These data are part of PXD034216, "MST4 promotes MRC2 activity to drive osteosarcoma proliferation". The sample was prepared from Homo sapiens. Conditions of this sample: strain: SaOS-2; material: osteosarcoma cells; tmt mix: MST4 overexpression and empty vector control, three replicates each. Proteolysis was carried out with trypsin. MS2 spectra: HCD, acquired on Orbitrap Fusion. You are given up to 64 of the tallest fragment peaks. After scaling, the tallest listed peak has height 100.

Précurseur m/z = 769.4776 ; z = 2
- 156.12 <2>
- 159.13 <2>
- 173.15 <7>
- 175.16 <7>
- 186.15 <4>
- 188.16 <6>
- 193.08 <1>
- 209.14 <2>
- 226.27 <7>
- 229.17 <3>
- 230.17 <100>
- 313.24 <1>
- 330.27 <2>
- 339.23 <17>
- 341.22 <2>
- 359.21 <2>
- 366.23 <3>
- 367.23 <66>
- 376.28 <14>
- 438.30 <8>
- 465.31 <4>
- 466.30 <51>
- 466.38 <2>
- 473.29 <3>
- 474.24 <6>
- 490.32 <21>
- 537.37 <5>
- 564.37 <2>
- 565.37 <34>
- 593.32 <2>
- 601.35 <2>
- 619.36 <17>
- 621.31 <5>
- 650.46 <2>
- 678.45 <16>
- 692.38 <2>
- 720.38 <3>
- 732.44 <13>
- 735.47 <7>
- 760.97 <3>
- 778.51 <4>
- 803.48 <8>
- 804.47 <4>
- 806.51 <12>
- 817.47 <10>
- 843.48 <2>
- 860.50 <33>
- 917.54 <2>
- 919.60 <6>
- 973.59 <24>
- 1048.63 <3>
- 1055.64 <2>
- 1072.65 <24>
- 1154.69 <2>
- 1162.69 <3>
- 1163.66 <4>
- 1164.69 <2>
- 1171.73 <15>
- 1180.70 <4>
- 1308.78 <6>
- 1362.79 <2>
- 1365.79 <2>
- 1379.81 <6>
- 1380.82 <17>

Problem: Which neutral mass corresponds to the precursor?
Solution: Multiplying (m/z − 1.00728) by 2 gives a neutral mass of 1536.941 Da.

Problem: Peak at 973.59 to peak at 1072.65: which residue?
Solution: The residue mass of valine (V) is 99.07, which matches the gap of 99.06.

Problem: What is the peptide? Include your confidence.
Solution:
#1 [TMT6plex]-HVVLGAIENK[TMT6plex] - 99%

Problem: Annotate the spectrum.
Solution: {"230.17": "intact tag", "339.23": "a1", "341.22": "internal-VLGA", "367.23": "b1", "376.28": "y1", "438.30": "a2", "466.30": "b2", "473.29": "y2-NH3", "490.32": "y2", "537.37": "a3", "565.37": "b3", "601.35": "y3-H2O", "619.36": "y3", "650.46": "a4", "678.45": "b4", "732.44": "y4", "735.47": "b5", "760.97": "precursor-NH3^2+", "778.51": "a6", "803.48": "y5", "806.51": "b6", "843.48": "y6-NH3", "860.50": "y6", "919.60": "b7", "973.59": "y7", "1048.63": "b8", "1055.64": "y8-NH3", "1072.65": "y8", "1154.69": "y9-NH3", "1162.69": "b9", "1171.73": "y9"}

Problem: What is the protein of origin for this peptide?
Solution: N-alpha-acetyltransferase 10 (NAA10, P41227), residues 170 to 179.

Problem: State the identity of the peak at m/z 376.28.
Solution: The peak at m/z 376.28 is assigned to y1, which represents the last residue (K), charge 1+.

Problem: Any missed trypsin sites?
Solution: None present.